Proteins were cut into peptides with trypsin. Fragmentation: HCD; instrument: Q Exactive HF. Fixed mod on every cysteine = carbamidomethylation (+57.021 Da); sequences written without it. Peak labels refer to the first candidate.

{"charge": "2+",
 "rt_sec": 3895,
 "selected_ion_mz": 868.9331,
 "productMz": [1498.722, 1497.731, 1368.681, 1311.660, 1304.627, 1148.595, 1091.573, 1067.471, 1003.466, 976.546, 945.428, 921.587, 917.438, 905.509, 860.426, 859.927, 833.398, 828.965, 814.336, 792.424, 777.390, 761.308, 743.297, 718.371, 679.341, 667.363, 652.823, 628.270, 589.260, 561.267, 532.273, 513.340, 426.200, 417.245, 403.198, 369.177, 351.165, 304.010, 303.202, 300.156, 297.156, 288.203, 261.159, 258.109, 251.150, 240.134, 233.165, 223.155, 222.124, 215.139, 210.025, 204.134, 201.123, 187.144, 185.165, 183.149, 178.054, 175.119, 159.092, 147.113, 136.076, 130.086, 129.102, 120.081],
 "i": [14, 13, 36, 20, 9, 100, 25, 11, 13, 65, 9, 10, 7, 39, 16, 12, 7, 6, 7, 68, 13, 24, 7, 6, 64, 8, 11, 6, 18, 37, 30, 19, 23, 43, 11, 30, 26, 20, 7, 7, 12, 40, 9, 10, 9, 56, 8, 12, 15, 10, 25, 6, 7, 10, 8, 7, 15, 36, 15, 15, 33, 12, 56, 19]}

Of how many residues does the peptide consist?
Residue count: 15.

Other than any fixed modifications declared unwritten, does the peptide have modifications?
Yes, the following: cyclisation to pyroglutamate on the N-terminus.

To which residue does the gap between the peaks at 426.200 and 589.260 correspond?
The distance between the peaks is 163.060, which fits the residue mass of tyrosine (Y), 163.063.

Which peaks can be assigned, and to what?
y1 175.119, y2 288.203, y3 417.245, y4 532.273, y5 679.341, y6 792.424, y7 905.509, y8 976.546, y9 1091.573, y10 1148.595, y11 1311.660, y12 1368.681, y13 1497.731, b2 240.134, b3 369.177, b4 426.200, b5 589.260, b7 761.308, b9 945.428, b2-H2O 222.124, b3-H2O 351.165, b6-H2O 628.270, b7-H2O 743.297, b8-H2O 814.336, a5 561.267, a9 917.438, p-H2O^2 859.927, LF-CO internal 233.165, LF internal 261.159, DAL internal 300.156, immonium F 120.081, immonium Y 136.076, p-H2O^2 13C 860.426, y13 13C 1498.722

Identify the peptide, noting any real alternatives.
[Gln->pyro-Glu]-QKEGYGDALLFDELR (confidence 0.99)

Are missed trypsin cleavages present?
1, C-terminal to K2.

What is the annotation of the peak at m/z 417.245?
The m/z 417.245 peak is y3, meaning the last 3 residues (ELR), charge 1+.

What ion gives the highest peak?
m/z: 1148.595 | Ion: y10 | Description: the last 10 residues (GDALLFDELR), charge 1+

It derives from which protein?
Inactive protein-arginine deiminase type-6 (PADI6, Q6TGC4), residues 518 to 532.